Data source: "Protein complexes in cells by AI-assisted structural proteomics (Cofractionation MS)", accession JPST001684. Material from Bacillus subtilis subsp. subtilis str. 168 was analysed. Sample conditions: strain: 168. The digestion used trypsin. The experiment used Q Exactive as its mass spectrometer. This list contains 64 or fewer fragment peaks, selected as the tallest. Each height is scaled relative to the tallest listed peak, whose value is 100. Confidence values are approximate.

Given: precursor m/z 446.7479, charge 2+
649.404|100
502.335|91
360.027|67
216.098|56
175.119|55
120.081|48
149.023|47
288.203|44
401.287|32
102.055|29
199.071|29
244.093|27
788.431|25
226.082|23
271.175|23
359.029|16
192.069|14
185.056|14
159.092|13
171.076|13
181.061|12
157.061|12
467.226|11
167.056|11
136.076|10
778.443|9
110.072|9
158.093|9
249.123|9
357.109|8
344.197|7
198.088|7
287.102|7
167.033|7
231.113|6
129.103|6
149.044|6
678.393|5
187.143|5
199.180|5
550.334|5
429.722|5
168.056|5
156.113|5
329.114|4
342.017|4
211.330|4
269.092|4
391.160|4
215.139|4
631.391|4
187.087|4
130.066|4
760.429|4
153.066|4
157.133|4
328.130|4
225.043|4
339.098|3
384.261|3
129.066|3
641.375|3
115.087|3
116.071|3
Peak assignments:
102.055: immonium E
120.081: immonium F
158.093: y1-17
175.119: y1
187.143: int TI-28
215.139: int TI
216.098: a2
226.082: b2-18
231.113: int FT-18
244.093: b2
249.123: int FT
271.175: y2-17
288.203: y2
384.261: y3-17
391.160: b3
401.287: y3
502.335: y4
631.391: y5-18
649.404: y5
760.429: y6-18
778.443: y6
Putative IDs:
1. NEFTILR - 99%
Modified residues: none | Elemental formula: C40H65N11O12 | Precursor error: -0.2 ppm | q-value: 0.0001 | From protein: Uncharacterized HTH-type transcriptional regulator YpoP (ypoP, P54182) | Protein positions: 37-43 | Organism: Bacillus subtilis | Neutral mass: 891.481 Da